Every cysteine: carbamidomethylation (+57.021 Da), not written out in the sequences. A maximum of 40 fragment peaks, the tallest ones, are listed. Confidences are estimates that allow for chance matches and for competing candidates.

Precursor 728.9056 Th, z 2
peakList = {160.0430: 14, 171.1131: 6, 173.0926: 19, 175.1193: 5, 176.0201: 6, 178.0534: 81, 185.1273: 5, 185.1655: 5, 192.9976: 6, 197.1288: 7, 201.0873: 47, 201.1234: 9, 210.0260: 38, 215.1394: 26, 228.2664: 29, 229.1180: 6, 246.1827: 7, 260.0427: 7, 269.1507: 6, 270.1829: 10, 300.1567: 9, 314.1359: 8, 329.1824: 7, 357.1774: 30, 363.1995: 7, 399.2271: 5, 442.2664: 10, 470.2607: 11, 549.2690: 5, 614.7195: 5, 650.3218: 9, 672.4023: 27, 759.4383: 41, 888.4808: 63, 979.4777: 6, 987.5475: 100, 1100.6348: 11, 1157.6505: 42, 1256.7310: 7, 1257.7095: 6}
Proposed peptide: AEVGIVESPVITSR [secure, 99%]
Molecular formula: C63H109N17O22
Intensity explained: 69%
Cleavages seen: 9 of 13
Precursor neutral mass: 1455.797 Da
Order not shown by the fragments: A1-E2, P9-I11, T12-S13
Fragment assignments:
m/z 987.5475: y(9)
m/z 888.4808: y(8)
m/z 201.0873: b(2)
m/z 1157.6505: y(11)
m/z 759.4383: y(7)
m/z 357.1774: b(4)
m/z 672.4023: y(6)
m/z 215.1394: internal IT
m/z 173.0926: a(2)
m/z 470.2607: b(5)
m/z 1100.6348: y(10)
m/z 442.2664: a(5)
m/z 270.1829: internal VGI
m/z 300.1567: b(3)
m/z 201.1234: internal EV-28
m/z 314.1359: internal ESP
m/z 363.1995: y(3)
m/z 197.1288: internal PV
m/z 1256.7310: y(12)
m/z 329.1824: a(4)
m/z 171.1131: internal GI
m/z 229.1180: internal EV
m/z 175.1193: y(1)
m/z 399.2271: internal EVGI

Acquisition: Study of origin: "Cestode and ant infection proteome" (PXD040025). The origin of the sample is Temnothorax nylanderi. Proteolysis was carried out with trypsin. Fragmentation by HCD; spectra measured on Q Exactive HF.